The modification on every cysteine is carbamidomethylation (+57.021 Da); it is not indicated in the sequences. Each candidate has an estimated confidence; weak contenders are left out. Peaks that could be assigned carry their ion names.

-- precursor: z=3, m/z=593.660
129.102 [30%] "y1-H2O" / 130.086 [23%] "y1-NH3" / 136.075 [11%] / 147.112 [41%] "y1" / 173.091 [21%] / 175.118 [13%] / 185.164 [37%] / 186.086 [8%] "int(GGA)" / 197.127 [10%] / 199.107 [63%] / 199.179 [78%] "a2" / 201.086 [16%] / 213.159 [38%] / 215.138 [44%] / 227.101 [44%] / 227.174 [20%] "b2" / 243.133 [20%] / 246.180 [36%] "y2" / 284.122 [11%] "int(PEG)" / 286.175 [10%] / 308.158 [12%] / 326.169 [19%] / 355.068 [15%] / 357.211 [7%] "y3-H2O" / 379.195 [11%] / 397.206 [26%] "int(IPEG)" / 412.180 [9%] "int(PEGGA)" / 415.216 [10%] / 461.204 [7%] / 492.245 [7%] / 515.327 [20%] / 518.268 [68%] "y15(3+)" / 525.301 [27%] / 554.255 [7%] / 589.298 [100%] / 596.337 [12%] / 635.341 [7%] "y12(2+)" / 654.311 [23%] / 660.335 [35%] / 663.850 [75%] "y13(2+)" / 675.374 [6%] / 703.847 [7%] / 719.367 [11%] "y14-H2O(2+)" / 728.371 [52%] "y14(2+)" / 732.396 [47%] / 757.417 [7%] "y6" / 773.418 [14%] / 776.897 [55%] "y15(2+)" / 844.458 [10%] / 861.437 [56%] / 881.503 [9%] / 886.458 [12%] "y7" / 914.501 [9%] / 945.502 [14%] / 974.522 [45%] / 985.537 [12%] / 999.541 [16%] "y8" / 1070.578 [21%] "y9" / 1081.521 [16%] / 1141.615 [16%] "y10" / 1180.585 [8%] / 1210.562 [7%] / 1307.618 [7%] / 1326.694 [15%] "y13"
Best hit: LIPEGGAAALERPEEVK
Reliability: high
Modifications: none
Formula: C78H131N21O26
Backbone bonds with an ion: 11 of 16
Species: Sparus aurata
Neutral mass: 1777.958 Da
Residues the ladder does not order: G6-A7, R12-E15

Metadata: The sample was prepared from Sparus aurata. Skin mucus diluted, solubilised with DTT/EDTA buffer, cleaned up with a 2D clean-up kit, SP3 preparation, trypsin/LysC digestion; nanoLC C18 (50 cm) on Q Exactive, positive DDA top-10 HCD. The sample: material: skin mucus; treatment: hypoxia. Proteins were digested with trypsin. Measurements were performed with Q Exactive as the instrument.